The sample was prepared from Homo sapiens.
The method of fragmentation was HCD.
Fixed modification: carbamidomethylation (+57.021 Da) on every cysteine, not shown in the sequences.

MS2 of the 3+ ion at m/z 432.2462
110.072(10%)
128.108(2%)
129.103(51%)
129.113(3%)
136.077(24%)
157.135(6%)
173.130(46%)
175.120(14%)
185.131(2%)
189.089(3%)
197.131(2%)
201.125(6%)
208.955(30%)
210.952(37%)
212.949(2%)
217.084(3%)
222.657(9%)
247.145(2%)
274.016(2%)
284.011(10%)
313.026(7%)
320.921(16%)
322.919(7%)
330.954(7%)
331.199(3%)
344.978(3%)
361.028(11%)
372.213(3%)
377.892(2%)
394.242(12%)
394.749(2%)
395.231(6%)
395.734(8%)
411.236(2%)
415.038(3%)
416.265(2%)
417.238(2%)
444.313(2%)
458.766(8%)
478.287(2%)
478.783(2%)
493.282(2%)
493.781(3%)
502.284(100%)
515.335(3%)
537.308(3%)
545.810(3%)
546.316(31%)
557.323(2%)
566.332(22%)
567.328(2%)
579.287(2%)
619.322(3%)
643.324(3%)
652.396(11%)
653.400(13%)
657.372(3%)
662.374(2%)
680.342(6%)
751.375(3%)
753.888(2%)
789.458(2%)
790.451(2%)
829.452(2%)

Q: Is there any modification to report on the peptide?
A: None.

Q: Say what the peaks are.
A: 175.120 [y1]; 222.657 [y3++]; 394.242 [y6++]; 458.766 [y7++]; 502.284 [y8++]; 566.332 [y9++]; 377.892 [y9+++]; 657.372 [y5-NH3]; 493.282 [y8-H2O++]; 557.323 [y9-H2O++]; 129.113 [immonium R]; 136.077 [immonium Y]

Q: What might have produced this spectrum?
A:
* YKSEITELRR - 99%